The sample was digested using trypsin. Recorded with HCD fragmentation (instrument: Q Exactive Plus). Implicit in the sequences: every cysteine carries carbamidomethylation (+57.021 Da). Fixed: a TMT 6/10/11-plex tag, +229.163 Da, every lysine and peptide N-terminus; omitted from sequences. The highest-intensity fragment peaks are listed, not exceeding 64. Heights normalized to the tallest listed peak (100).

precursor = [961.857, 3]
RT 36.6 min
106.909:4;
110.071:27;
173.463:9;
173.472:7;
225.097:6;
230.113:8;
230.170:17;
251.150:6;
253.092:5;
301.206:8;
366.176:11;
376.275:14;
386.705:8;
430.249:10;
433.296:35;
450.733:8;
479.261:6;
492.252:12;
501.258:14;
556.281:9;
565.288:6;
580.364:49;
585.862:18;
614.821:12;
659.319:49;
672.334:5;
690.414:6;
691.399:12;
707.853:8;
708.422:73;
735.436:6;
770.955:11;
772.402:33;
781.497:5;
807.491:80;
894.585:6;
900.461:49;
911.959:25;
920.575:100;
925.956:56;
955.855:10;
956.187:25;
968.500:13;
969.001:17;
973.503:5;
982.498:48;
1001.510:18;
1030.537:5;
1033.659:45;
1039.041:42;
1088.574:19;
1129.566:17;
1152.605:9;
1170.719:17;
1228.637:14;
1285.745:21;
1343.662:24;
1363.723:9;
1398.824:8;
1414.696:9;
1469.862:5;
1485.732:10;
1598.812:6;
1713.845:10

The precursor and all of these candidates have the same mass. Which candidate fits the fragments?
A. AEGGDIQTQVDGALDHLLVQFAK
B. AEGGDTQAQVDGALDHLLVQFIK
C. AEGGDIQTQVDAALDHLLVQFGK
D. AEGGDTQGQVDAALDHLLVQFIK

C
Matched b and y ion counts: 11 for A, 4 for B, 32 for C and 4 for D.

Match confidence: 99%
Matched peaks:
110.071	imm H
225.097	internal DH-CO
230.113	internal QT
230.170	intact tag
251.150	internal HL
253.092	internal DH
301.206	b1
366.176	internal LDH
376.275	y1
430.249	b2
433.296	y2
479.261	internal LDHL
580.364	y3
585.862	y8++
659.319	b5
690.414	y4-H2O
691.399	y4-NH3
708.422	y4
735.436	y11++
770.955	y12++
772.402	b6
807.491	y5
900.461	b7
920.575	y6
925.956	b16++
955.855	parent-H2O+++
956.187	parent-NH3+++
982.498	b17++
1001.510	b8
1033.659	y7
1039.041	b18++
1088.574	b19++
1129.566	b9
1152.605	b20++
1170.719	y8
1228.637	b10
1285.745	y9
1343.662	b11
1398.824	y10
1414.696	b12
1469.862	y11
1485.732	b13
1598.812	b14
1713.845	b15